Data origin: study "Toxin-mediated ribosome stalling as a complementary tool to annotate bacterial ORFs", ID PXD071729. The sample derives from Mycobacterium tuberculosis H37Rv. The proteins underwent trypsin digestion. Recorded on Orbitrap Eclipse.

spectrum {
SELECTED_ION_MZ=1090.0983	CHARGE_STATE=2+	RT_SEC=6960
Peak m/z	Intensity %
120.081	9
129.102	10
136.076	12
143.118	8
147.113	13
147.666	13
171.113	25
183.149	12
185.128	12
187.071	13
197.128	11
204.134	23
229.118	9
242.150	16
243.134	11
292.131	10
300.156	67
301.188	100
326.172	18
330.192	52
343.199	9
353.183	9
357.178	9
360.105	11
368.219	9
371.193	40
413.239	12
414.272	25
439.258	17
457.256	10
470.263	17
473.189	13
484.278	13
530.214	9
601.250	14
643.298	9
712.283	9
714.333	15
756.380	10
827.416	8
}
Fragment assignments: 147.113 y1 +K, 204.134 y2 +G, 301.188 y3 +P, 414.272 y4 +L, 171.113 b2 +LG, 300.156 b3 +E, 413.239 b4 +L, 484.278 b5 +A, 129.102 y1-18, 143.118 a2, 185.128 int LA, 187.071 int GE, 229.118 int VE, 242.150 int LQ, 243.134 int EL, 357.178 int VEAG, 360.105 int DED, 371.193 int GELA, 470.263 int DLLQ, 473.189 int LDED
Top candidate: LGELAVEAGLDEDLLQVLPGK (prob. 0.90)
Chemical formula: C97H163N23O33
Backbone bonds with an ion: 8 of 20
Protein match: Putative succinate-semialdehyde dehydrogenase [NADP(+)] 2 (aldC, O33340)
Observed mass: 2178.182 Da